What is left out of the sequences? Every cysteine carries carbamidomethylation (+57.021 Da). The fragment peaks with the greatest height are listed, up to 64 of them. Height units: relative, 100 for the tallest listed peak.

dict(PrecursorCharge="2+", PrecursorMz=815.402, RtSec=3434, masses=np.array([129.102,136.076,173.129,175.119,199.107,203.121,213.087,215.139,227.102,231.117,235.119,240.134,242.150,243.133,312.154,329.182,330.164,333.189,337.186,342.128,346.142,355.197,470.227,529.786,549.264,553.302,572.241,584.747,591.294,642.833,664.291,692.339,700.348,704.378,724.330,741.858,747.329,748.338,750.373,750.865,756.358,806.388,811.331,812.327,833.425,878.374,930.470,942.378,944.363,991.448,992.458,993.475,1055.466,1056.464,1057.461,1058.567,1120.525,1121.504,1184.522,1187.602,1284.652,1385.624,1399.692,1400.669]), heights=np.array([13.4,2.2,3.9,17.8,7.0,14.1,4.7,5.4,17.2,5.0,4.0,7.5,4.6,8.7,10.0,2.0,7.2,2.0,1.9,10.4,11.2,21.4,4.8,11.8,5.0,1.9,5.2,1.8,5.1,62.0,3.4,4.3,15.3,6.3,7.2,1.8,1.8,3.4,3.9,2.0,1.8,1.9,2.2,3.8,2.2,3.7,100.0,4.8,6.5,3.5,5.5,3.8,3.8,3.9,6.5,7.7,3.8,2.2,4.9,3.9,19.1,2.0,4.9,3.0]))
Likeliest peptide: MVDPEKPQ(+0.98)LGMIDR - near certain
Matched intensity: 72%; Source protein: Poly [ADP-ribose] polymerase 1 (PARP1, P09874); Location: 143-156
Explained peaks: 175.119 -> y1 +R | 591.294 -> y5 | 704.378 -> y6 +L | 833.425 -> y7 +Q(+0.98) | 930.470 -> y8 +P | 1058.567 -> y9 +K | 529.786 -> y9++ | 1187.602 -> y10 +E | 1284.652 -> y11 +P | 642.833 -> y11++ | 1399.692 -> y12 +D | 700.348 -> y12++ | 231.117 -> b2 +MV | 346.142 -> b3 +D | 572.241 -> b5 +PE | 203.121 -> a2 | 806.388 -> p-H2O++ | 199.107 -> internal PE-CO | 213.087 -> internal DP | 215.139 -> internal Q(+0.98)L-CO | 227.102 -> internal PE | 243.133 -> internal Q(+0.98)L | 312.154 -> internal VDP | 337.186 -> internal PEK-H2O | 342.128 -> internal DPE | 355.197 -> internal PEK | 470.227 -> internal DPEK

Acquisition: Organism(s): Homo sapiens. Cleaved with trypsin. Fragment ions were generated by HCD.